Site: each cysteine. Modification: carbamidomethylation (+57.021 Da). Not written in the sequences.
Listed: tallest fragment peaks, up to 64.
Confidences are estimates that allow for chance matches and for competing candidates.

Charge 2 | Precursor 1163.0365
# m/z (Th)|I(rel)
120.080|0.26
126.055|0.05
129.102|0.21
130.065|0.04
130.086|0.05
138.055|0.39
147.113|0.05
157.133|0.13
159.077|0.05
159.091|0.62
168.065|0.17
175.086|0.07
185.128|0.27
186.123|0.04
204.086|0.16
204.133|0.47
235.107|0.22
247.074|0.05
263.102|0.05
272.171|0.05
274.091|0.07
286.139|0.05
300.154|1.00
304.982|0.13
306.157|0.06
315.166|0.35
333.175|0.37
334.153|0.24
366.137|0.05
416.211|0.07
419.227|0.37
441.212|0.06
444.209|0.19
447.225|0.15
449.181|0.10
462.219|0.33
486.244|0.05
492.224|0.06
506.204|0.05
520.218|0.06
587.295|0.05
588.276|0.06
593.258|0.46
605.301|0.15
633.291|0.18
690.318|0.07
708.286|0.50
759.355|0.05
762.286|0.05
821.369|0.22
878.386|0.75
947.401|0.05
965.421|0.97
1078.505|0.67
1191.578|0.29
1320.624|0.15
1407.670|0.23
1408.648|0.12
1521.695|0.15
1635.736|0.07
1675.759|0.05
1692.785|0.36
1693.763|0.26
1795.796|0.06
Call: LADFWGNNSEILSGLDMEEGK
P(correct): 99%
Precursor error: -2.0 ppm | Intensity explained: 82% | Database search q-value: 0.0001 | Protein match: Transport and Golgi organization 2 homolog (Tango2, P54797) | Precursor neutral mass: 2324.058 Da | Residues whose order the peaks leave open: L1-A2
Ions assigned: b3 = 300.154 | y9 = 965.421 | y8 = 878.386 | y10 = 1078.505 | Imm-W = 159.091 | y6 = 708.286 | y2 = 204.133 | y5 = 593.258 | a4 = 419.227 | y3 = 333.175 | y16 = 1692.785 | y3-18 = 315.166 | y4 = 462.219 | y11 = 1191.578 | b2 = 185.128 | Imm-F = 120.080 | int FW = 334.153 | y13 = 1407.670 | y7 = 821.369 | int DF-28 = 235.107 | y1-18 = 129.102 | y4-18 = 444.209 | y12 = 1320.624 | b4 = 447.225 | y14 = 1521.695 | a2 = 157.133 | int DFW = 449.181 | y15 = 1635.736 | b6 = 690.318 | int FW-28 = 306.157 | int ADFW = 520.218 | y16-17 = 1675.759 | y9-18 = 947.401 | y1-17 = 130.086 | int GLD = 286.139 | y1 = 147.113 | y11-18^2+ = 587.295 | int DFWG = 506.204 | int DM = 247.074 | int DF = 263.102 | y2-18 = 186.123

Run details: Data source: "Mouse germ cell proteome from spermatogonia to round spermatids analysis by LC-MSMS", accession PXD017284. Species of origin: Mus musculus. Lysis in urea/thiourea/SDS buffer, DTT reduction, IAM alkylation, trypsin digestion; high-pH reversed-phase fractionation into five fractions; Ultimate 3000 nanoLC with Q Exactive HF data-dependent MS/MS. Sample details: material: male germ cells; fraction: fraction 2. Digested with trypsin. Fragmentation by HCD; spectra measured on Q Exactive HF.